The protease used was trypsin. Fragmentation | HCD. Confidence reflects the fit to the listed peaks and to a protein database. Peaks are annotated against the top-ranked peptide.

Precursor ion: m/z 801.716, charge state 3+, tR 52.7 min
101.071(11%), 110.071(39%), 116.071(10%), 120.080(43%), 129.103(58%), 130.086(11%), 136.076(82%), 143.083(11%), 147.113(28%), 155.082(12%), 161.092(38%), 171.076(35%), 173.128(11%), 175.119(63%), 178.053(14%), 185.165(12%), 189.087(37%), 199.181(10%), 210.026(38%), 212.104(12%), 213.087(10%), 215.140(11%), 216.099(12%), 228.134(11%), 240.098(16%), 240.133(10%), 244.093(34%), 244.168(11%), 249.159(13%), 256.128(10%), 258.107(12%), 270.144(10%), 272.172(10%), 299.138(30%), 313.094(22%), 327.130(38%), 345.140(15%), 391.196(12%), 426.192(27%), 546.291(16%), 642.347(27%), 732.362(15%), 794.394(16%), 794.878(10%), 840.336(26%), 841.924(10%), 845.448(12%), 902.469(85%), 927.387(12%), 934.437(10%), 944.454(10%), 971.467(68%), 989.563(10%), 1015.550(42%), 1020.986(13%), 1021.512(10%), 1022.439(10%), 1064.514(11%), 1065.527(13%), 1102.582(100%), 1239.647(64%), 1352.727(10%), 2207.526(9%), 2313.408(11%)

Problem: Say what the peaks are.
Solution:
175.119 → y1+
391.196 → y3+
732.362 → y6+
845.448 → y7+
902.469 → y8+
1015.550 → y9+
1102.582 → y10+
1239.647 → y11+
1352.727 → y12+
841.924 → y15++
971.467 → y18++
1064.514 → y20++
189.087 → b2+
934.437 → y17-NH3++
171.076 → b2-H2O+
258.107 → b3-H2O+
345.140 → b4-H2O+
161.092 → a2+
216.099 → int(NT)
228.134 → int(LN)
244.093 → int(EN)
110.071 → H immonium

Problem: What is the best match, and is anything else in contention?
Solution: TSSSVGSDENSLHSLGLNLNTDR
Reliability: 99%